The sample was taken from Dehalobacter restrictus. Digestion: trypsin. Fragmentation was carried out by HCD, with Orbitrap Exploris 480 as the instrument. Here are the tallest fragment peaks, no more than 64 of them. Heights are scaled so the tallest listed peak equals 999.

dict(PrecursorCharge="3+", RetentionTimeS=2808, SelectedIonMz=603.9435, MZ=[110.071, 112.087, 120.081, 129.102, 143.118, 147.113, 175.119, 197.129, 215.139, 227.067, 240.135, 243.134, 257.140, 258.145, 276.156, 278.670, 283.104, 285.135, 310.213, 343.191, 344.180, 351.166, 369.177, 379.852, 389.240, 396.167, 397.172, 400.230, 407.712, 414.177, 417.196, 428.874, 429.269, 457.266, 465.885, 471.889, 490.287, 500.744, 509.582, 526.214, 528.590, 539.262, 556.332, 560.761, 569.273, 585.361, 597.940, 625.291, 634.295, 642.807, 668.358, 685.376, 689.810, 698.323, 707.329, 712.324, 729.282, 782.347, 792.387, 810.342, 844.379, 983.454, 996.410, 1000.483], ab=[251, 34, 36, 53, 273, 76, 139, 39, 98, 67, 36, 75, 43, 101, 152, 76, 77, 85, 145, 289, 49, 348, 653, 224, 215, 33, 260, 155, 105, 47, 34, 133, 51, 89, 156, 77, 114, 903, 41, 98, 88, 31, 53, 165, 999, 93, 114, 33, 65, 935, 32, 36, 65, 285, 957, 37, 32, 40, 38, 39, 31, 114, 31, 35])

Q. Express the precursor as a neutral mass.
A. 1808.809 Da, which is the difference m/z − 1.00728 multiplied by 3.

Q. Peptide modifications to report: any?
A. Yes, the peptide is modified: cyclisation to pyroglutamate on the N-terminus.

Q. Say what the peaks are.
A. y1 +R = 175.119, y3 +PQ = 400.230, y4 +R = 556.332, y4++ = 278.670, y5 +E = 685.376, y5++ = 343.191, y6++ +E = 407.712, y8 +GE = 1000.483, y8++ = 500.744, y9++ +H = 569.273, y10++ +F = 642.807, y11++ +E = 707.329, y12+++ +I = 509.582, y13++ +G = 792.387, y13+++ = 528.590, b2 +[Gln->pyro-Glu]-QD = 227.067, b4 +GI = 397.172, b5 +E = 526.214, b7 +FH = 810.342, b9 +GE = 996.410, y8-NH3 = 983.454, y9-NH3++ = 560.761, y10-NH3++ = 634.295, y11-H2O++ = 698.323, a4 = 369.177, a7 = 782.347, precursor-H2O+++ = 597.940, int IE-CO = 215.139, int IE = 243.134, int FH-CO = 257.140, int FH = 285.135, int EFH-H2O = 396.167, int EFH = 414.177, immonium H = 110.071, immonium R-NH3 = 112.087, immonium F = 120.081

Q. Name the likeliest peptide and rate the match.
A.
* [Gln->pyro-Glu]-QDGIEFHGEEERPQR (confidence 99%)